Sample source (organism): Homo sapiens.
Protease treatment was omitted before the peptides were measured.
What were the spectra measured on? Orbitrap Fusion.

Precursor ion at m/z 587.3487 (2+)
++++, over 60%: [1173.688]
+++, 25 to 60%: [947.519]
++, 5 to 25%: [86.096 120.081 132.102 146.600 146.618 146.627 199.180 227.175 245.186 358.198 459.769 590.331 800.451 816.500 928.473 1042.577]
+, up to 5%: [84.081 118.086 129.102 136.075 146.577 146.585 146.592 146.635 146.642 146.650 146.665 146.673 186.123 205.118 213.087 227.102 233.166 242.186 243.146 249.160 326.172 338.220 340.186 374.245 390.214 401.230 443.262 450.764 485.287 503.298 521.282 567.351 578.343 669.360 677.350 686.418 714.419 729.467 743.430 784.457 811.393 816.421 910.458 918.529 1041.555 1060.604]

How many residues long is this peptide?
11 amino acid residues.

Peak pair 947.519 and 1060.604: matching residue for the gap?
For a gap of 113.085, the match is leucine or isoleucine (L/I), with residue mass 113.084.

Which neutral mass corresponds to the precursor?
1172.683 Da, which is the difference m/z − 1.00728 multiplied by 2.

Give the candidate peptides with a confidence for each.
1. LLFGGKLSPEL (secure)

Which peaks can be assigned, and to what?
y1: 132.102
y3: 358.198
y7: 743.430
y8: 800.451
y9: 947.519
y10: 1060.604
b2: 227.175
b3: 374.245
b7: 729.467
b8: 816.500
y3-18: 340.186
a2: 199.180
parent-18^2: 578.343
parent: 1173.688
GK internal: 186.123
PE internal: 227.102
KL internal: 242.186
GGK internal: 243.146
FGGK internal: 390.214
imm K-17: 84.081
imm L/I: 86.096
imm F: 120.081

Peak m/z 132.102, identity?
Assignment for m/z 132.102: y1, i.e. the last residue (L), charge 1+.

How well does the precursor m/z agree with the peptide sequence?
theoretical_mz=587.3475; error=+2.0 ppm.

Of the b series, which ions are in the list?
b2, b3, b7 and b8.